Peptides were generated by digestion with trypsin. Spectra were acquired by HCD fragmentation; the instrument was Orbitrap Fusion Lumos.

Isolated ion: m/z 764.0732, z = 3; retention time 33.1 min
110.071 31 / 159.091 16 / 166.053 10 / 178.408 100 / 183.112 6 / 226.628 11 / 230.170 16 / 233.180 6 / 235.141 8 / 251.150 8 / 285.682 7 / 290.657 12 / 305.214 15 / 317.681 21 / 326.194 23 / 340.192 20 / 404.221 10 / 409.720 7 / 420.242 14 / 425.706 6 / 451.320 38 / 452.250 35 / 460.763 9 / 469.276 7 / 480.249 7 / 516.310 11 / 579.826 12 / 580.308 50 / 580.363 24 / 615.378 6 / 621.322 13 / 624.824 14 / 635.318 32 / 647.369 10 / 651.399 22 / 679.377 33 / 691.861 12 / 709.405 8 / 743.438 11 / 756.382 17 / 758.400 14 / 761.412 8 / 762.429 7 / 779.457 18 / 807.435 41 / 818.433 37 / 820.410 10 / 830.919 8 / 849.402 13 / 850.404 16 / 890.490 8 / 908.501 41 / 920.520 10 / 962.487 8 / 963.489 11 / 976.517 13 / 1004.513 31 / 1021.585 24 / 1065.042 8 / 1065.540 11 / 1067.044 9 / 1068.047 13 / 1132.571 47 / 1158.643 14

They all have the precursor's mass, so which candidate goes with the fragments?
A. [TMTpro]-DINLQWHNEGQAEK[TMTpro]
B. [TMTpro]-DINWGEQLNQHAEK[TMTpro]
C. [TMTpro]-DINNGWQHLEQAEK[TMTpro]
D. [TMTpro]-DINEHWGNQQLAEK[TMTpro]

Answer C: [TMTpro]-DINNGWQHLEQAEK[TMTpro]. b and y ion matches: 8 for A, 6 for B, 18 for C and 6 for D.

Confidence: near certain, 99%
Assigned peaks:
1132.57	b7
908.50	y5
451.32	y1
818.43	b5
635.32	b8^2
110.07	H immonium
1004.51	b6
1021.59	y6
580.36	y2
651.40	y3
779.46	y4
756.38	b10^2
159.09	W immonium
305.21	cleaved tag
1158.64	y7
420.24	b1
758.40	precursor-NH3^3
976.52	a6
579.83	y7^2
691.86	b9^2
820.41	b11^2
647.37	b3
890.49	y5-H2O
761.41	b4
251.15	internal-HL
762.43	y4-NH3